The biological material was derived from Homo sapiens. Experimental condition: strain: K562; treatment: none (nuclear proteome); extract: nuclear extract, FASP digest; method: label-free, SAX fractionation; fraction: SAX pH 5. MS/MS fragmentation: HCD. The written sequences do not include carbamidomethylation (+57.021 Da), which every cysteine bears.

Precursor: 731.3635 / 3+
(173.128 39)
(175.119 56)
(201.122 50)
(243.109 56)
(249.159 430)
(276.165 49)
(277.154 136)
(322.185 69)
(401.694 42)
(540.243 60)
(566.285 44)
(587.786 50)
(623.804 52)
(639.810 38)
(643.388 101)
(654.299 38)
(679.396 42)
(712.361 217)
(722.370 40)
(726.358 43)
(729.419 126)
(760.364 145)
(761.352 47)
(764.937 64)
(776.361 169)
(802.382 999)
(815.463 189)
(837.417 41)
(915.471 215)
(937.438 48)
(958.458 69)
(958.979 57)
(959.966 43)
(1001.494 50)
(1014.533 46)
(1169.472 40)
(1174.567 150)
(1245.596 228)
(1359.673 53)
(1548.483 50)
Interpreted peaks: 175.119: y1, 276.165: y2, 802.382: y6, 401.694: y6(2+), 915.471: y7, 1014.533: y8, 1174.567: y9, 587.786: y9(2+), 1245.596: y10, 837.417: y14(2+), 958.458: y16(2+), 277.154: b2, 1001.494: b9-NH3, 249.159: a2, 173.128: int. SL-CO, 201.122: int. SL, 243.109: int. NQ
Putative peptide: LYNQDSLIACVLPYHETR
Estimated confidence: 99%
Calculated monoisotopic mass: 2191.0732 Da
Precursor mass error: -2.1 ppm
Intensity explained: 60%
Protein match: HEAT repeat-containing protein 1 (HEATR1, Q9H583)
Location: 125-142
Taxon: Homo sapiens
Measured neutral mass: 2191.069 Da
Stretches of unproven order: L1-Y2, N3-Q4, D5-I8, P13-E16